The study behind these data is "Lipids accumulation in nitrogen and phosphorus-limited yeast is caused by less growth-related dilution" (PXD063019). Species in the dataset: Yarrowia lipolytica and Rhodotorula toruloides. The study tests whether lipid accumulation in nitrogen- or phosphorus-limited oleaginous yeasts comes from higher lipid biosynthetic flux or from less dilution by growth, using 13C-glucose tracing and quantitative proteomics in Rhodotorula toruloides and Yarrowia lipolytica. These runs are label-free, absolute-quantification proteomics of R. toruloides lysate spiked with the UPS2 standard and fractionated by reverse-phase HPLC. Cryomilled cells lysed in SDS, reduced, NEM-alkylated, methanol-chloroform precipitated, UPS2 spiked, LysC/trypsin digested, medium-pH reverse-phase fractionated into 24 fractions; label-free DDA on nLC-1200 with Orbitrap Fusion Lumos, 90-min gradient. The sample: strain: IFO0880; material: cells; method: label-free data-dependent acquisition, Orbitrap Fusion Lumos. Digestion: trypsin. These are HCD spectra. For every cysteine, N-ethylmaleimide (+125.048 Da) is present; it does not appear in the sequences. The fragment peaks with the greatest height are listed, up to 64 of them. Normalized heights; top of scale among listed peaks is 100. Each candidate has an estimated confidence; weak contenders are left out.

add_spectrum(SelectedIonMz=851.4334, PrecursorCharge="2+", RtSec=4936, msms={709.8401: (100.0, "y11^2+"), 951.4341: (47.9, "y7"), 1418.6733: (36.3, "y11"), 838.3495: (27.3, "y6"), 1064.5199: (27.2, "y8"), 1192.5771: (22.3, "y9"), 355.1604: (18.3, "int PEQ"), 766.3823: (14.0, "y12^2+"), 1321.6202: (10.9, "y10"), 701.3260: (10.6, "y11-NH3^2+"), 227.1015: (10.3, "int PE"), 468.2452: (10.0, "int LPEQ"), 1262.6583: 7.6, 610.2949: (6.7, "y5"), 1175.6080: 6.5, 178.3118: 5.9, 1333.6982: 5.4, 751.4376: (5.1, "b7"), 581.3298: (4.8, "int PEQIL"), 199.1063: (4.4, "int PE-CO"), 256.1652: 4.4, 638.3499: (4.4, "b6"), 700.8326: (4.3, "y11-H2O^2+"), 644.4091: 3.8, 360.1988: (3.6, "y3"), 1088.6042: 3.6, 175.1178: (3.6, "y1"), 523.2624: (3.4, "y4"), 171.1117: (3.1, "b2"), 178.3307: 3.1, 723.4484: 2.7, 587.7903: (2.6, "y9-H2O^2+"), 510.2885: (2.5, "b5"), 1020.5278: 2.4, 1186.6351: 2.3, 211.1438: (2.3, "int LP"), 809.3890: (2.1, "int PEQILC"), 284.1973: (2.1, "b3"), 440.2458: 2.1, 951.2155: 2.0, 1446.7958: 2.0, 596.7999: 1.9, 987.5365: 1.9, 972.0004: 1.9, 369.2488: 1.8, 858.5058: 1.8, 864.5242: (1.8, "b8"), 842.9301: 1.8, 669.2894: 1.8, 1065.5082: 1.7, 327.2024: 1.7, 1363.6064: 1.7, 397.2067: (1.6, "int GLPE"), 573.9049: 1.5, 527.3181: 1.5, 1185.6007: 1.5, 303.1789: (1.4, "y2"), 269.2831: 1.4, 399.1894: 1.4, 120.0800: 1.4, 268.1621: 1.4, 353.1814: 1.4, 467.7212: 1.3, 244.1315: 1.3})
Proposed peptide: LGLPEQILCSYGQR
Confidence in the match: 99%
Other possibilities: none
Monoisotopic mass: 1700.8556 Da
Precursor error: -2.0 ppm
Intensity explained: 82%
Bond coverage: 12 of 13
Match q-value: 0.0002
Precursor neutral mass: 1700.852 Da